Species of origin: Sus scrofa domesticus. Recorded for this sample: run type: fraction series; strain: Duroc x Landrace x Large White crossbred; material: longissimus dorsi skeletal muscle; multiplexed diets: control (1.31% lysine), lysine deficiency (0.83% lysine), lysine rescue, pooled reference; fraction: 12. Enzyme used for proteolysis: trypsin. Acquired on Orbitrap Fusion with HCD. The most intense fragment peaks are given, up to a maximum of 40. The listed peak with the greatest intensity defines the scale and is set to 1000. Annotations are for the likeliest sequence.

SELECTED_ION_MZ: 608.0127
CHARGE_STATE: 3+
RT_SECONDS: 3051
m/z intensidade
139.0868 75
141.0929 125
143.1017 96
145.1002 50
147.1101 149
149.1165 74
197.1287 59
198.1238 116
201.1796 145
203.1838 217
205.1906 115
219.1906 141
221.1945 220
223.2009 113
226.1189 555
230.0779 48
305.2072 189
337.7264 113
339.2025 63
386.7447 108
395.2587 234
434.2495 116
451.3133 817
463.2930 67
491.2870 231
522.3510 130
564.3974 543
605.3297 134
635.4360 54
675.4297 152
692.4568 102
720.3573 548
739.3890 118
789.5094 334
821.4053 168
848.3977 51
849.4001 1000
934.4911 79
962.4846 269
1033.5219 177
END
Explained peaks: 451.3133 y1 +K(itraq8); 564.3974 y2 +I; 692.4568 y3 +Q; 789.5094 y4 +P; 395.2587 y4^2; 491.2870 b1 +(itraq8)-W; 605.3297 b2 +N; 720.3573 b3 +D; 849.4001 b4 +E; 962.4846 b5 +I; 1033.5219 b6 +A; 675.4297 y3-17; 386.7447 y4-17^2; 463.2930 a1; 821.4053 a4; 934.4911 a5; 198.1238 internal-PQ-28; 226.1189 internal-PQ; 230.0779 internal-ND; 339.2025 internal-PQI
Best hit: (itraq8)-WNDEIAPQIK(itraq8)
Confidence: very strong, 99%
Chemical formula: C69[13C]14H132N20[15N]2O23; Calculated mass: 1821.0246 Da; Error: -4.6 ppm; Explained intensity: 71%; Cleavages seen: 9 of 9; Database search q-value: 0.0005; Peptide ends: one end was not made by the enzyme; Order not shown by the fragments: none